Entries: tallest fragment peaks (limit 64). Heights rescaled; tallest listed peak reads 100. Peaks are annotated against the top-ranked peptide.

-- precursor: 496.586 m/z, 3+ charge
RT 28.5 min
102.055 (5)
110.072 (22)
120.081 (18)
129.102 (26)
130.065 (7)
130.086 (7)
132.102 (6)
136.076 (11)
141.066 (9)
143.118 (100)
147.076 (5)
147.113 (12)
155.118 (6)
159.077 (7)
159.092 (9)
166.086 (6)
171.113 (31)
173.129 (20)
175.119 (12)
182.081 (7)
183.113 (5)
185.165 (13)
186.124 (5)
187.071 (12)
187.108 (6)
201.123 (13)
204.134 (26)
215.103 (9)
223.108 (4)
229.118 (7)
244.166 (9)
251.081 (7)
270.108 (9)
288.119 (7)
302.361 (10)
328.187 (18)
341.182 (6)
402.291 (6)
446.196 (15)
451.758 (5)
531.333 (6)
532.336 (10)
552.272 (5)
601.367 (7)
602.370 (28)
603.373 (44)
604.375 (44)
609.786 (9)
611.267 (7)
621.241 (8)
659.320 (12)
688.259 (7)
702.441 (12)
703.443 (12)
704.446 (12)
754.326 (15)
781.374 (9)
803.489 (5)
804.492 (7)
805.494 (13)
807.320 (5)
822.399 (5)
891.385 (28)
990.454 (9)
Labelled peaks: 147.113 = y1; 204.134 = y2; 611.267 = y5; 754.326 = y6; 891.385 = y7; 446.196 = y7(2+); 990.454 = y8; 552.272 = y9(2+); 609.786 = y10(2+); 659.320 = y11(2+); 171.113 = b2; 129.102 = y1-H2O; 130.086 = y1-NH3; 186.124 = y2-H2O; 187.108 = y2-NH3; 143.118 = a2; 328.187 = int(VDL); 102.055 = immonium E; 110.072 = immonium H; 136.076 = immonium Y
Potential peptides: {"AVVDLVHE(+14.02)DYEGK": 0.85}
Formula: C66H102N16O23; Monoisotopic mass: 1486.7304 Da; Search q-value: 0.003; Precursor neutral mass: 1486.736 Da

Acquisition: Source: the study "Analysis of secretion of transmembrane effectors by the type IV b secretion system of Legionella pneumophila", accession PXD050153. Material from Legionella pneumophila was analysed. Proteins were proteolysed with trypsin. Acquisition: HCD on Q Exactive.